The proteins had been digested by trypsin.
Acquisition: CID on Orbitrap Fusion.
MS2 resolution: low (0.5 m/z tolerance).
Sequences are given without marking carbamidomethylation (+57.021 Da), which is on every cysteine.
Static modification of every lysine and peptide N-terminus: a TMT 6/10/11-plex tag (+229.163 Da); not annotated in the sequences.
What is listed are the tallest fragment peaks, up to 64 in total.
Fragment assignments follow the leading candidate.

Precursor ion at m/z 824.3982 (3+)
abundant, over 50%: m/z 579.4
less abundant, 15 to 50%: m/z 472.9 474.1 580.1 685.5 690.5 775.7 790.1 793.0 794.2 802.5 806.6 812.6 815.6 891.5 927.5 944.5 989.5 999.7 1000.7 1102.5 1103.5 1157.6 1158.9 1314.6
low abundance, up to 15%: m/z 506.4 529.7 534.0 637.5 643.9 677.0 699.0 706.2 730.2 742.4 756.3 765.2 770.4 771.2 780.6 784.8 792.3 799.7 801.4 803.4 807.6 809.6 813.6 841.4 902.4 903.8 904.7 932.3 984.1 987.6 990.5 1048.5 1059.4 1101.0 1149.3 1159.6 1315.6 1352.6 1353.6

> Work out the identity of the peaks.
579.4 is y9²⁺ | 999.7 is y17²⁺ | 1314.6 is b10 | 1102.5 is b8 | 989.5 is b7 | 1157.6 is y9 | 690.5 is b4 | 472.9 is y7²⁺ | 1103.5 is b8 M+1 | 891.5 is y15²⁺ | 944.5 is y7 | 685.5 is y11²⁺ | 1149.3 is b18²⁺ | 990.5 is b7 M+1 | 1315.6 is b10 M+1 | 529.7 is y8²⁺ | 801.4 is b5-H2O | 770.4 is y13²⁺ | 1353.6 is y11-NH3 M+1 | 1352.6 is y11-NH3 | 742.4 is y12²⁺

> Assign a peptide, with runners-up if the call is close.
{"EDSEELGLPDVNPMCQRPR": "near certain"}

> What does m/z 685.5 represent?
Identity of m/z 685.5: y11²⁺ - the last 11 residues (PDVNPMCQRPR), charge 2+.

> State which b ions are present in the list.
b4, b7, b8, b10 and b18.